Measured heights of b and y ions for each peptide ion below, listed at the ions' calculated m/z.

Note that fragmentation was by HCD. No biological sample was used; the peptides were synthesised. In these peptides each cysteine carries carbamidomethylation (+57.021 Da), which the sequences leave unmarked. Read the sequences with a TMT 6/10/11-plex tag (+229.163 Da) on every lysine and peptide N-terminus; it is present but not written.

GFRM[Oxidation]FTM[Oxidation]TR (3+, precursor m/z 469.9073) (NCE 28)
• (175.1190, 100) y1
• (295.6842, 100) b3^2
• (423.2020, 50) y3
• (524.2497, 50) y4

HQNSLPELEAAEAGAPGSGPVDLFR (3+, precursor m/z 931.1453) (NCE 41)
• (175.1190, 38) y1
• (248.1475, 4) b2^2
• (305.1689, 12) b3^2
• (322.1874, 6) y2
• (348.6850, 29) b4^2
• (367.2291, 21) b1
• (405.2270, 18) b5^2
• (435.2714, 52) y3
• (453.7534, 5) b6^2
• (495.2877, 17) b2
• (518.2747, 27) b7^2
• (522.7773, 3) y10^2
• (550.2984, 6) y4
• (574.8167, 12) b8^2
• (609.3306, 16) b3
• (639.3380, 17) b9^2
• (674.8566, 7) b10^2
• (696.3627, 45) b4
• (746.4196, 8) y6
• (803.4410, 9) y7
• (809.4467, 100) b5
• (890.4730, 8) y8
• (1035.5421, 20) b7
• (1044.5472, 46) y10
• (1115.5844, 3) y11
• (1148.6261, 4) b8
• (1172.6058, 12) y12
• (1243.6429, 7) y13
• (1277.6687, 3) b9

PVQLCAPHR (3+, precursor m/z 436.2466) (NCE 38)
• (156.5926, 1) y2^2
• (175.1190, 55) y1
• (205.1190, 15) y3^2
• (312.1779, 14) y2
• (320.6528, 2) y5^2
• (327.2230, 7) b1
• (409.2306, 75) y3
• (426.2914, 100) b2
• (480.2677, 39) y4
• (554.3500, 95) b3
• (640.2984, 50) y5
• (667.4340, 20) b4
• (753.3824, 18) y6
• (827.4647, 5) b5

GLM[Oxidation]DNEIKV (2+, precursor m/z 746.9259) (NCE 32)
• (287.1917, 26) b1
• (400.2757, 39) b2
• (475.3441, 66) y2
• (547.3112, 9) b3
• (588.4282, 40) y3
• (662.3381, 54) b4
• (688.3864, 76) b8^2
• (717.4708, 16) y4
• (776.3810, 6) b5
• (831.5137, 100) y5
• (905.4236, 23) b6
• (946.5406, 20) y6
• (1018.5077, 13) b7
• (1093.5760, 8) y7

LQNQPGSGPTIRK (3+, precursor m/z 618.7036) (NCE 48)
• (343.2543, 100) b1
• (376.2757, 42) y1
• (450.7950, 1) y6^2
• (471.3128, 69) b2
• (532.3768, 3) y2
• (571.3481, 2) y9^2
• (585.3558, 33) b3
• (645.4609, 2) y3
• (713.4144, 14) b4
• (843.5613, 2) y5
• (867.4886, 1) b6
• (900.5828, 2) y6
• (954.5206, 1) b7
• (1011.5421, 1) b8
• (1044.6364, 2) y8
• (1141.6891, 6) y9

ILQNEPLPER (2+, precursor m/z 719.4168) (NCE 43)
• (175.1190, 84) y1
• (343.2543, 79) b1
• (401.2143, 35) y3
• (456.3383, 47) b2
• (514.2984, 5) y4
• (584.3969, 40) b3
• (611.3511, 100) y5
• (698.4398, 46) b4
• (740.3937, 6) y6
• (827.4824, 50) b5
• (854.4366, 10) y7
• (924.5352, 13) b6
• (982.4952, 11) y8
• (1037.6193, 9) b7
• (1095.5793, 28) y9

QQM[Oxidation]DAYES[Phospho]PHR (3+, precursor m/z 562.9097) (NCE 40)
• (175.1190, 72) y1
• (205.1190, 10) y3^2
• (312.1779, 13) y2
• (358.2288, 57) b1
• (409.2306, 47) y3
• (486.2874, 100) b2
• (633.3228, 11) b3
• (748.3497, 52) b4
• (819.3868, 15) b5
• (868.3349, 9) y6

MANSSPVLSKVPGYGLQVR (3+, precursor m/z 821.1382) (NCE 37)
• (175.1190, 27) y1
• (274.1874, 4) y2
• (361.2107, 26) b1
• (402.2459, 2) y3
• (432.2478, 15) b2
• (445.2481, 2) y8^2
• (515.3300, 1) y4
• (546.2907, 11) b3
• (572.3515, 7) y5
• (633.3228, 14) b4
• (673.4113, 3) y10^2
• (716.9273, 14) y11^2
• (720.3548, 32) b5
• (735.4148, 4) y6
• (737.4286, 66) b10^2
• (773.4694, 22) y12^2
• (786.9628, 46) b11^2
• (792.4363, 6) y7
• (863.9999, 2) b13^2
• (871.5300, 20) y14^2
• (889.4890, 100) y8
• (915.0460, 7) y15^2
• (916.4760, 13) b7
• (945.5316, 3) b14^2
• (958.5620, 6) y16^2
• (974.0424, 6) b15^2
• (988.5574, 17) y9
• (1015.5834, 6) y17^2
• (1029.5601, 7) b8
• (1030.5844, 7) b16^2
• (1051.1021, 12) y18^2
• (1094.6136, 5) b17^2
• (1144.1478, 7) b18^2
• (1345.8153, 3) y10
• (1432.8474, 5) y11
• (1545.9314, 2) y12